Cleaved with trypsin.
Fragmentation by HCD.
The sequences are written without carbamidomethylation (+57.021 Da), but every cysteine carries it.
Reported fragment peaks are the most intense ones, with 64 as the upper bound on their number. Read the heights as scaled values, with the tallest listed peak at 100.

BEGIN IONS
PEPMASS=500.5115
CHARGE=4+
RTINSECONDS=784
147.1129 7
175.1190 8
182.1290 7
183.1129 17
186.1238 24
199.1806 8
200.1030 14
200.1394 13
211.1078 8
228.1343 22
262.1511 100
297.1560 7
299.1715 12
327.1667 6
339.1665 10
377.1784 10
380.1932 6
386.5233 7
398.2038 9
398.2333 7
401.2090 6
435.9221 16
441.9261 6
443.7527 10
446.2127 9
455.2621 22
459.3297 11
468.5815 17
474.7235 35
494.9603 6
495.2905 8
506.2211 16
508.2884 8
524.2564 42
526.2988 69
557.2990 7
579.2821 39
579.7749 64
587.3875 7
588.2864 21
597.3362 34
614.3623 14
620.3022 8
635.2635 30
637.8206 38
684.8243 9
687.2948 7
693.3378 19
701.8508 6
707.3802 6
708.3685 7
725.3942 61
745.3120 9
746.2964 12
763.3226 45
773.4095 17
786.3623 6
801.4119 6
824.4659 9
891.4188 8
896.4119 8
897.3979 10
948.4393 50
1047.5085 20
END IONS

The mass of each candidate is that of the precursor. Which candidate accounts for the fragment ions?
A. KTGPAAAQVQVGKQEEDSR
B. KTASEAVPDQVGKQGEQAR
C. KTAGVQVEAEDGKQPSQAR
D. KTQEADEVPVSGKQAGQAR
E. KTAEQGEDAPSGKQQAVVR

The answer is A.

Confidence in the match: high, 99%
Interpreted peaks:
m/z 175.1190: y1
m/z 262.1511: y2
m/z 377.1784: y3
m/z 506.2211: y4
m/z 635.2635: y5
m/z 763.3226: y6
m/z 891.4188: y7
m/z 446.2127: y7++
m/z 948.4393: y8
m/z 474.7235: y8++
m/z 1047.5085: y9
m/z 524.2564: y9++
m/z 588.2864: y10++
m/z 637.8206: y11++
m/z 701.8508: y12++
m/z 455.2621: b5
m/z 228.1343: b5++
m/z 526.2988: b6
m/z 597.3362: b7
m/z 299.1715: b7++
m/z 725.3942: b8
m/z 824.4659: b9
m/z 745.3120: y6-H2O
m/z 746.2964: y6-NH3
m/z 579.2821: y10-H2O++
m/z 579.7749: y10-NH3++
m/z 693.3378: y12-NH3++
m/z 508.2884: b6-H2O
m/z 707.3802: b8-H2O
m/z 708.3685: b8-NH3
m/z 186.1238: int. GK
m/z 200.1030: int. AQ
m/z 297.1560: int. GPAA
m/z 327.1667: int. TGPA